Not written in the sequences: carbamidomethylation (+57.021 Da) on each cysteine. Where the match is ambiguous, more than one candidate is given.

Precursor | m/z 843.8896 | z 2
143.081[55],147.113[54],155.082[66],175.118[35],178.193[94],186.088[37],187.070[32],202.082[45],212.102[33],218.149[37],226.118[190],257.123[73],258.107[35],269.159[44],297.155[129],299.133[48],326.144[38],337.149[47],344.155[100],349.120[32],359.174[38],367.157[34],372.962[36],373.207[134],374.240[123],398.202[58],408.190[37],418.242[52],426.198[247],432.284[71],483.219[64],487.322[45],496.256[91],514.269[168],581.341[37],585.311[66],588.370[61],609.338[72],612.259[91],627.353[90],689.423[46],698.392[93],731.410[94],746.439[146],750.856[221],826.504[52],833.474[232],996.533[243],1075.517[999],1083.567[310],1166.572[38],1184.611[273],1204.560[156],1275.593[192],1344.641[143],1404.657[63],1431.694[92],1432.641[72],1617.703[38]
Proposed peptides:
1) GEPGAAEPSACLEAATR (0.90)
Mods: only the fixed ones
Chemical formula: C68H111N21O27S
Calculated monoisotopic mass: 1685.7679 Da
Precursor error: -1.9 ppm
Intensity explained: 38%
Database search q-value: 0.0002
Protein: Uncharacterized protein KIAA2013 (KIAA2013, Q8IYS2)
Protein positions: 55-71
Organism: Homo sapiens
Observed mass: 1685.765 Da
Peak labels:
- y1+, 175.118
- b2+, 187.070
- int. PGA, 226.118
- int. PGAA, 297.155
- y4+, 418.242
- int. PGAAE, 426.198
- b6+, 483.219
- b7+, 612.259
- y15++, 750.856
- y10+, 1075.517
- y11+, 1204.560
- y12+, 1275.593

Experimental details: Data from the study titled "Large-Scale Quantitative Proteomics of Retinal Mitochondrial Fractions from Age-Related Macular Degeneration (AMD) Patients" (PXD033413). Material from Homo sapiens was analysed. Recorded for this sample: material: retinal pigment epithelium, organelle-enriched fraction; clinical group: no AMD (Minnesota Grading System stage 1). The digesting enzyme was trypsin. MS/MS acquired on Orbitrap Fusion Lumos.